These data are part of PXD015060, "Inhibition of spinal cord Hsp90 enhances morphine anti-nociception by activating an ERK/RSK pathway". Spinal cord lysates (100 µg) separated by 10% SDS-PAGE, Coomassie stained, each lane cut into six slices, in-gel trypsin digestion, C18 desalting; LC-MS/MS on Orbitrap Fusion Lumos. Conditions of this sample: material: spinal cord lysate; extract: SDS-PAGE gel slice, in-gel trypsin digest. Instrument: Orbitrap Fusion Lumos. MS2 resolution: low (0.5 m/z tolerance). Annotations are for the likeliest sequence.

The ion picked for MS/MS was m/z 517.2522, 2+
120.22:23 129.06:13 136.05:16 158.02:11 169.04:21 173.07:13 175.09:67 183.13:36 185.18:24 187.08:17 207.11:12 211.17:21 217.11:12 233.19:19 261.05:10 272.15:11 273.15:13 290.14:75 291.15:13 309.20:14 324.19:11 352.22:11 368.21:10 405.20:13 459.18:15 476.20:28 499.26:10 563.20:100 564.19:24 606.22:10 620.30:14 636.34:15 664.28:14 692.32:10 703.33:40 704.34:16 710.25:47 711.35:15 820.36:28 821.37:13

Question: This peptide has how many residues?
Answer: It has 9 residues.

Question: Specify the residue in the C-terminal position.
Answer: Arginine [R].

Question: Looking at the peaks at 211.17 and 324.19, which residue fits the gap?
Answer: The gap is 113.02, which matches leucine or isoleucine (L/I), residue mass 113.08.

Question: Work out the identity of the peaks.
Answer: 175.09 = y1, 183.13 = a2, 211.17 = b2, 272.15 = y2-H2O, 273.15 = y2-NH3 or y5-H2O++, 290.14 = y2, 324.19 = b3, 405.20 = y3, 459.18 = y4-NH3, 476.20 = y4, 563.20 = y5, 564.19 = y5 isotope, 692.32 = y6-H2O, 710.25 = y6, 711.35 = y6 isotope

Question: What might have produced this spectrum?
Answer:
  [-17.0265]-QVLFSADDR [near certain]

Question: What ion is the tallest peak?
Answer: m/z 563.20 is labelled y5, which refers to the last 5 residues (SADDR), charge 1+.

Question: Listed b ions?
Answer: b2 and b3.

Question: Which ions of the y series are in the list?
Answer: y1, y2, y3, y4, y5 and y6.